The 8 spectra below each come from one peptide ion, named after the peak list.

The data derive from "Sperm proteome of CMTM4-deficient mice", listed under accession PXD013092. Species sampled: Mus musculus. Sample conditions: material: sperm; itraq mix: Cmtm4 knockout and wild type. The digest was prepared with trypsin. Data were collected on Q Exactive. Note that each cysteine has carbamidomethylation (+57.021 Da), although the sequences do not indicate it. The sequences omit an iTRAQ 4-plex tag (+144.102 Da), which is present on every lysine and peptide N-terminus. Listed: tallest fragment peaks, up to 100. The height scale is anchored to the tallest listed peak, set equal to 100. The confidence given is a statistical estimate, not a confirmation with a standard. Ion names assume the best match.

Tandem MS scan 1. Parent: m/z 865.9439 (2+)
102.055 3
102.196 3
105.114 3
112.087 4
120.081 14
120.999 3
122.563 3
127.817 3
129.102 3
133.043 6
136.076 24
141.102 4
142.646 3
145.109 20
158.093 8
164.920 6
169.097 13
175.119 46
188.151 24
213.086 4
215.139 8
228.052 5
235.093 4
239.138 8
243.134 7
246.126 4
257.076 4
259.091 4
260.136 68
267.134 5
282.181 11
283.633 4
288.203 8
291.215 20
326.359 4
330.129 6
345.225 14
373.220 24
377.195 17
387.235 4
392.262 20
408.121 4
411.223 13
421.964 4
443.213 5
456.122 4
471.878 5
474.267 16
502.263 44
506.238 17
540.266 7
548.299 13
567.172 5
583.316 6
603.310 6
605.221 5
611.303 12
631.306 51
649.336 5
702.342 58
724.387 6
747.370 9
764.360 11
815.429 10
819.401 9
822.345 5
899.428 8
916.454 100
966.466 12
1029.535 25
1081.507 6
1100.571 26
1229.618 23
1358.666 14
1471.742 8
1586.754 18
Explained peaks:
* 916.454 = y(8)
* 260.136 = b(1)
* 702.342 = b(5)
* 631.306 = b(4)
* 175.119 = y(1)
* 502.263 = b(3)
* 1100.571 = y(10)
* 1029.535 = y(9)
* 373.220 = b(2)
* 1229.618 = y(11)
* 145.109 = cleaved tag
* 377.195 = y(3)
* 506.238 = y(4)
* 474.267 = a(3)
* 1358.666 = y(12)
* 345.225 = a(2)
* 169.097 = internal-PA
* 411.223 = internal-EALP
* 611.303 = internal-PALEEA
* 282.181 = internal-ALP
* 815.429 = b(6)
* 819.401 = y(7)
* 1471.742 = y(13)
* 158.093 = y(1)-NH3
* 215.139 = internal-LE-CO
* 899.428 = y(8)-NH3
* 243.134 = internal-LE
* 540.266 = internal-PALEE
* 603.310 = a(4)
* 330.129 = internal-EEA
* 443.213 = internal-LEEA
* 141.102 = internal-PA-CO
* 112.087 = R-NH3 immonium
* 259.091 = internal-EE
* 102.055 = E immonium
Likeliest peptide: DLEEALPALEEAMR, probability 0.99

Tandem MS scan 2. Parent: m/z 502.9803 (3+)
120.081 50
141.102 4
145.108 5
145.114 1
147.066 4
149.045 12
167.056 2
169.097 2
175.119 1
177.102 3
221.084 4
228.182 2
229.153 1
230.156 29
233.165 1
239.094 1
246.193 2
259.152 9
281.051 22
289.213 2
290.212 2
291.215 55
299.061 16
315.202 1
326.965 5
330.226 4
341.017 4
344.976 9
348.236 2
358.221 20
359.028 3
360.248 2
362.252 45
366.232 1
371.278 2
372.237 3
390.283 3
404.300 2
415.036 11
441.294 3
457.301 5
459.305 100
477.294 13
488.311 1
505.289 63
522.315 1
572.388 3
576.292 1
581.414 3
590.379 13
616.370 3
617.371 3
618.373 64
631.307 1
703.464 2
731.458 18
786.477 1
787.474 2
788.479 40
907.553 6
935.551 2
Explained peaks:
* 459.305 = y(3)
* 618.373 = b(4)
* 505.289 = b(3)
* 291.215 = y(1)
* 120.081 = F immonium
* 362.252 = y(2)
* 788.479 = b(6)
* 230.156 = y(3)++
* 358.221 = b(2)
* 731.458 = b(5)
* 590.379 = a(4)
* 477.294 = a(3)
* 259.152 = b(1)
* 907.553 = a(7)
* 145.108 = cleaved tag
* 330.226 = a(2)
* 141.102 = internal-PA-CO
* 572.388 = y(4)
* 441.294 = y(3)-H2O
* 703.464 = a(5)
* 169.097 = internal-PA
* 935.551 = b(7)
Likeliest peptide: NVFLLGFIPAK, probability 0.99

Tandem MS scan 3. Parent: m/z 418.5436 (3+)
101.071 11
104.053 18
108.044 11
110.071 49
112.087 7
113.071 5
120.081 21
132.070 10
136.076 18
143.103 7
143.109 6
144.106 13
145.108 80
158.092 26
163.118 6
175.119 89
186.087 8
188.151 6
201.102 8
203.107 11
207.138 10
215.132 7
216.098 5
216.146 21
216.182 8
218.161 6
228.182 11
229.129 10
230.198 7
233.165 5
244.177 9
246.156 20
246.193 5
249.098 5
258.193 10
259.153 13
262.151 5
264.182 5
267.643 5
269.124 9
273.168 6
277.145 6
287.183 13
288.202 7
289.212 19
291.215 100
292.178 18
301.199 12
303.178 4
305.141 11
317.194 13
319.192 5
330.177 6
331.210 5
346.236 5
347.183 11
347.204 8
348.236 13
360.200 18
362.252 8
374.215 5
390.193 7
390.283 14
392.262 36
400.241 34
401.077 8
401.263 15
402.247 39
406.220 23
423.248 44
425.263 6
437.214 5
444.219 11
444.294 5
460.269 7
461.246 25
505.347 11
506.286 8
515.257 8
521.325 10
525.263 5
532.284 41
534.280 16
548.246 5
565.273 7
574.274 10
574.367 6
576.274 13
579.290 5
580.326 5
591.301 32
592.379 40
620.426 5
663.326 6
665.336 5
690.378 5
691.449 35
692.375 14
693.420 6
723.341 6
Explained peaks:
* 175.119 = y(1)
* 145.108 = cleaved tag
* 532.284 = y(5)
* 591.301 = b(4)
* 158.092 = y(1)-NH3
* 461.246 = y(4)
* 406.220 = b(2)
* 120.081 = F immonium
* 246.156 = y(2)
* 292.178 = b(1)
* 104.053 = M immonium
* 534.280 = b(3)
* 444.219 = y(4)-NH3
* 101.071 = Q immonium
* 574.274 = b(4)-NH3
* 229.129 = y(2)-NH3
* 515.257 = y(5)-NH3
* 347.204 = y(3)
* 506.286 = a(3)
* 112.087 = R-NH3 immonium
* 330.177 = y(3)-NH3
* 663.326 = y(6)
* 264.182 = a(1)
Likeliest peptide: FNQGMANTAR, probability 0.99

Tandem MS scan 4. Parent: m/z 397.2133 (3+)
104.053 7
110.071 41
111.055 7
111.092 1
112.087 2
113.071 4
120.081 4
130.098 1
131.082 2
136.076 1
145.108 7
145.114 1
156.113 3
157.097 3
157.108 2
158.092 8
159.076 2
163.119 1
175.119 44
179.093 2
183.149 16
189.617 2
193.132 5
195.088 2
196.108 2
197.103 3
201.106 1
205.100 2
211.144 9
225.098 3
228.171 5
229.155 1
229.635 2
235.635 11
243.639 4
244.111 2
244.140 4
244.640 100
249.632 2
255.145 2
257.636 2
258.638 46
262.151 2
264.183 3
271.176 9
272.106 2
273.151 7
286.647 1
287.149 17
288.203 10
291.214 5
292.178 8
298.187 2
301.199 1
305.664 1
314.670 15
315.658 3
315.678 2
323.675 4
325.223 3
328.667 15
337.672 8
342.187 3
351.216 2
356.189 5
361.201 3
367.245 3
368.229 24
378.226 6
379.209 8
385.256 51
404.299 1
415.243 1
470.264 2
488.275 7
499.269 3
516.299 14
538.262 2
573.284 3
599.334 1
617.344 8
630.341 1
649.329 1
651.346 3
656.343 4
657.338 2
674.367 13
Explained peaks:
* 385.256 = y(3)
* 258.638 = b(3)++
* 175.119 = y(1)
* 110.071 = H immonium
* 368.229 = y(3)-NH3
* 287.149 = b(4)++
* 183.149 = internal-PL-CO
* 328.667 = b(5)-H2O++
* 516.299 = y(4)
* 674.367 = y(6)
* 288.203 = y(2)
* 211.144 = internal-PL
* 271.176 = y(2)-NH3
* 379.209 = b(2)
* 158.092 = y(1)-NH3
* 292.178 = b(1)
* 617.344 = y(5)
* 337.672 = b(5)++
* 145.108 = cleaved tag
* 104.053 = M immonium
* 488.275 = a(3)
* 193.132 = y(3)++
* 120.081 = F immonium
* 499.269 = y(4)-NH3
* 367.245 = y(3)-H2O
* 361.201 = b(2)-H2O
* 264.183 = a(1)
* 197.103 = internal-SH-CO
* 225.098 = internal-SH
* 342.187 = internal-MPL
* 351.216 = a(2)
* 195.088 = internal-HG
* 159.076 = internal-GT
* 131.082 = internal-GT-CO
* 249.632 = b(3)-H2O++
* 112.087 = R-NH3 immonium
* 157.108 = y(1)-H2O
* 657.338 = y(6)-NH3
* 599.334 = y(5)-H2O
Likeliest peptide: FSHGTMPLR, probability 0.99

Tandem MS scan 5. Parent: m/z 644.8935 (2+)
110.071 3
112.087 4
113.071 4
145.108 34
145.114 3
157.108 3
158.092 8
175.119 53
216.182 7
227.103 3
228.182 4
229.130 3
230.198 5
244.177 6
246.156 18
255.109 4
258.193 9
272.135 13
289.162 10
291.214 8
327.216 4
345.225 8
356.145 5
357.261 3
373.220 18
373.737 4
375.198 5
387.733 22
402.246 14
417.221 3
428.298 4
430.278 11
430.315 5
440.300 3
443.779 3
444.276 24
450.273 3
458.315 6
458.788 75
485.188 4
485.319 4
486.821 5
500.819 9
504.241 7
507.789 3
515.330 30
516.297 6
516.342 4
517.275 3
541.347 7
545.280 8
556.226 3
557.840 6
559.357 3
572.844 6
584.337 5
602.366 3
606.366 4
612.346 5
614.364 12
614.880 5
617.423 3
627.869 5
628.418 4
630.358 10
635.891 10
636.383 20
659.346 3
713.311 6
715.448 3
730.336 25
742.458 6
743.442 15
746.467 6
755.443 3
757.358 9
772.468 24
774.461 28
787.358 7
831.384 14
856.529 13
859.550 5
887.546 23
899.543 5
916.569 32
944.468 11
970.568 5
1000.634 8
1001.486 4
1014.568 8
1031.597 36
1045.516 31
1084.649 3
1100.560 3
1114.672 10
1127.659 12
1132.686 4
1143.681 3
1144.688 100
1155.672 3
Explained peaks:
* 458.788 = y(6)++
* 175.119 = y(1)
* 1031.597 = y(7)
* 145.108 = cleaved tag
* 916.569 = y(6)
* 515.330 = y(4)
* 774.461 = b(4)
* 444.276 = b(5)++
* 887.546 = b(5)
* 387.733 = b(4)++
* 636.383 = prec-NH3++
* 373.220 = b(2)
* 402.246 = y(3)
* 272.135 = y(2)-NH3
* 630.358 = internal-DKEL
* 1114.672 = b(7)
* 289.162 = y(2)
* 635.891 = prec-H2O++
* 500.819 = b(6)++
* 258.193 = b(1)
* 1000.634 = b(6)
* 345.225 = a(2)
* 158.092 = y(1)-NH3
* 1014.568 = y(7)-NH3
* 557.840 = b(7)++
* 746.467 = a(4)
* 516.297 = y(7)++
* 859.550 = a(5)
* 230.198 = a(1)
* 899.543 = y(6)-NH3
* 112.087 = R-NH3 immonium
* 628.418 = internal-KELI
* 617.423 = a(3)
* 450.273 = y(6)-NH3++
* 517.275 = internal-DKE
* 507.789 = y(7)-NH3++
* 157.108 = y(1)-H2O
Likeliest peptide: IDKELINR, probability 0.95

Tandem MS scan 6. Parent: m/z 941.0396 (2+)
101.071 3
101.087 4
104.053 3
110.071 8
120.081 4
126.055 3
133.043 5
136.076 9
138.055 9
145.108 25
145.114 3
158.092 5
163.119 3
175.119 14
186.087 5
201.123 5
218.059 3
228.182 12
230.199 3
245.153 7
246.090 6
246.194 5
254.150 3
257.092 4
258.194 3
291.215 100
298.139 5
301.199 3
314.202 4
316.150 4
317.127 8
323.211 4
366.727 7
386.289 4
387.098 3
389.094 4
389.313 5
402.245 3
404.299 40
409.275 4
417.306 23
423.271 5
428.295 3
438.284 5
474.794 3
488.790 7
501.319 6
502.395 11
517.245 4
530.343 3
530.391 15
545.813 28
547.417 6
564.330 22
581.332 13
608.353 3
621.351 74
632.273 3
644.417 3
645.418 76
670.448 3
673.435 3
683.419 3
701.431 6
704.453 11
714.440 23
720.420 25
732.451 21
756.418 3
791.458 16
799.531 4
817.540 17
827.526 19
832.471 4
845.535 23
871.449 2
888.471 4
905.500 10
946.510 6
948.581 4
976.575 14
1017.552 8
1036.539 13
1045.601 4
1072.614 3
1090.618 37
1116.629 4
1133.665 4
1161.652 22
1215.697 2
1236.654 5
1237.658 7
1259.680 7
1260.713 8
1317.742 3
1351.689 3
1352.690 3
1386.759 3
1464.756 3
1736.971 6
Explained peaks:
* 291.215 = y(1)
* 645.418 = b(3)
* 621.351 = y(4)
* 404.299 = y(2)
* 1090.618 = b(7)
* 545.813 = b(7)++
* 145.108 = cleaved tag
* 720.420 = y(5)
* 845.535 = b(5)
* 417.306 = b(1)
* 714.440 = b(4)-H2O
* 564.330 = y(3)
* 1161.652 = b(8)
* 732.451 = b(4)
* 827.526 = b(5)-H2O
* 817.540 = a(5)
* 791.458 = y(6)
* 530.391 = b(2)
* 976.575 = b(6)
* 581.332 = b(8)++
* 1036.539 = y(8)
* 704.453 = a(4)
* 502.395 = a(2)
* 905.500 = y(7)
* 317.127 = internal-MNA
* 1260.713 = b(9)
* 1237.658 = y(10) isotope
* 488.790 = b(6)++
* 246.090 = internal-MN
* 389.313 = a(1)
* 1236.654 = y(10)
* 133.043 = C(cam) immonium
* 186.087 = internal-NA
* 201.123 = internal-SL
* 298.139 = internal-IDS-H2O
* 158.092 = internal-NA-CO
* 316.150 = internal-IDS
* 948.581 = a(6)
* 1133.665 = a(8)
* 888.471 = y(7)-NH3
* 386.289 = y(2)-H2O
* 218.059 = internal-GC
* 1352.690 = y(11) isotope
* 1317.742 = b(10)
* 1464.756 = y(12)
* 1072.614 = b(7)-H2O
* 1351.689 = y(11)
* 104.053 = M immonium
Likeliest peptide: KIDSLMNAVGCLK, probability 0.99

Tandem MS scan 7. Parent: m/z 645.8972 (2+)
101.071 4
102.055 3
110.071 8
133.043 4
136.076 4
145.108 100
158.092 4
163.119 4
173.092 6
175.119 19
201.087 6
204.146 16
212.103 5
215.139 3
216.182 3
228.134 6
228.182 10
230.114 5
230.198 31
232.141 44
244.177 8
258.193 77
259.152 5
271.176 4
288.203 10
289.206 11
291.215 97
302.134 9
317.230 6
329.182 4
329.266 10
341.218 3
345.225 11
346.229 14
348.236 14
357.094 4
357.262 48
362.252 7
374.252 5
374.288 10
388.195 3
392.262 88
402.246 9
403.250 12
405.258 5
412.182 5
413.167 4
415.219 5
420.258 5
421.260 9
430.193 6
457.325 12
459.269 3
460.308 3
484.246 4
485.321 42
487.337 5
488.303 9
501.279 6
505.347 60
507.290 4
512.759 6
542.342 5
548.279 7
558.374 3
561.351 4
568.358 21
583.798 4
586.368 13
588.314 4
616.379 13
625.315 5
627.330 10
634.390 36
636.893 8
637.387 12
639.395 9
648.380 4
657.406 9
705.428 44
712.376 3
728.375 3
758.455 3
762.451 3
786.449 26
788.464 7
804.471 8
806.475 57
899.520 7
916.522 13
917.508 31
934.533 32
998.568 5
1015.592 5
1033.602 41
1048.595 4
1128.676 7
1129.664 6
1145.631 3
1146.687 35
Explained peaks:
* 145.108 = cleaved tag
* 291.215 = y(1)
* 392.262 = y(2)
* 258.193 = b(1)
* 505.347 = y(3)
* 806.475 = y(6)
* 357.262 = b(2)
* 705.428 = y(5)
* 485.321 = b(3)
* 1033.602 = y(8)
* 634.390 = y(4)
* 934.533 = y(7)
* 230.198 = a(1)
* 917.508 = y(7)-NH3
* 786.449 = b(6)
* 568.358 = b(4)-H2O
* 586.368 = b(4)
* 916.522 = y(7)-H2O
* 616.379 = y(4)-H2O
* 457.325 = a(3)
* 637.387 = prec-NH3++
* 329.266 = a(2)
* 657.406 = b(5)
* 639.395 = b(5)-H2O
* 302.134 = internal-TAE
* 636.893 = prec-H2O++
* 788.464 = y(6)-H2O
* 228.134 = internal-VQ
* 173.092 = internal-TA
* 430.193 = internal-QTAE
* 201.087 = internal-AE
* 487.337 = y(3)-H2O
* 212.103 = internal-QT-H2O
* 1015.592 = y(8)-H2O
* 374.252 = y(2)-H2O
* 415.219 = internal-TAEL
* 230.114 = internal-QT
* 101.071 = Q immonium
* 329.182 = internal-VQT
* 215.139 = internal-LT
* 558.374 = a(4)
* 758.455 = a(6)
* 102.055 = E immonium
Likeliest peptide: LVQTAELTK, probability 0.99

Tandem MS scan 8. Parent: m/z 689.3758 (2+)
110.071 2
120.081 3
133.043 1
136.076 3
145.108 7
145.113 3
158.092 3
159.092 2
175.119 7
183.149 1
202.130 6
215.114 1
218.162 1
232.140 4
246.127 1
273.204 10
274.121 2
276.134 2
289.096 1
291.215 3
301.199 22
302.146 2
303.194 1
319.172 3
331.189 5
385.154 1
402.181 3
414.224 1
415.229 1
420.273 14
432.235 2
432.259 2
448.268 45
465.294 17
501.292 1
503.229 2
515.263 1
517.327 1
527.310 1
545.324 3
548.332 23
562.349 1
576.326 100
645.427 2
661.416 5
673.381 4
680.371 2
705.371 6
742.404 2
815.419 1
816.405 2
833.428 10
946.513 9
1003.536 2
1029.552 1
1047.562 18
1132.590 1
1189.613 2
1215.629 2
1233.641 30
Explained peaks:
* 1047.562 = y(9)
* 833.428 = y(7)
* 946.513 = y(8)
* 175.119 = y(1)
* 145.108 = cleaved tag
* 705.371 = y(6)
* 331.189 = b(1)
* 232.140 = y(2)
* 673.381 = b(4)
* 319.172 = y(3)
* 158.092 = y(1)-NH3
* 545.324 = b(3)
* 402.181 = internal-LQC
* 816.405 = y(7)-NH3
* 432.235 = b(2)
* 302.146 = y(3)-NH3
* 680.371 = prec-H2O++
* 159.092 = W immonium
* 503.229 = internal-TLQC
* 432.259 = y(4)
* 303.194 = a(1)
* 1029.552 = y(9)-H2O
* 215.114 = y(2)-NH3
* 515.263 = internal-LQCI
* 415.229 = y(4)-NH3
* 517.327 = a(3)
* 414.224 = b(2)-H2O
* 527.310 = b(3)-H2O
* 815.419 = y(7)-H2O
* 133.043 = C(cam) immonium
Likeliest peptide: WTLQCIISGR, probability 0.99